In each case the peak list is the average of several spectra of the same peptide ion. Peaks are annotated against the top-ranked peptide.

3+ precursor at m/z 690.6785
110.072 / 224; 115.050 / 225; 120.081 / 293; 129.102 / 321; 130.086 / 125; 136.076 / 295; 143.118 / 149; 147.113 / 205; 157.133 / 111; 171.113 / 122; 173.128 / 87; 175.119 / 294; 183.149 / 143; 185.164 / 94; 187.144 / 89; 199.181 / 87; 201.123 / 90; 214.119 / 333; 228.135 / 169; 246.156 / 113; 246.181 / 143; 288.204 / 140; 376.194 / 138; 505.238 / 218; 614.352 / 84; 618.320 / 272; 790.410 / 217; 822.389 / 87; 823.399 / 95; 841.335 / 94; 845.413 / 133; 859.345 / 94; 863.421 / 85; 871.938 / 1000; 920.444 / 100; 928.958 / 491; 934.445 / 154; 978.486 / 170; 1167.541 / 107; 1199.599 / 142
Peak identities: 115.05 [b1], 175.12 [y1], 214.12 [b2], 228.14 [int NI], 376.19 [y3], 505.24 [y4], 618.32 [y5], 790.41 [y7], 863.42 [y15-NH3(2+)], 871.94 [y15(2+)], 920.44 [y16-NH3(2+)], 928.96 [y16(2+)], 978.49 [y17(2+)], 1167.54 [b10]
Best hit: [+43.0058]-AVNPNIRDDELTAIESNR
Conf.: confident, 99%
Molecular formula: C84H140N28O33
Calculated monoisotopic mass: 2069.0138 Da
Bonds covered: 9 of 17
Stretches of unproven order: P4-E10, T12-A13, S16-N17

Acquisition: Origin (species): Escherichia coli. The fragmentation method was HCD.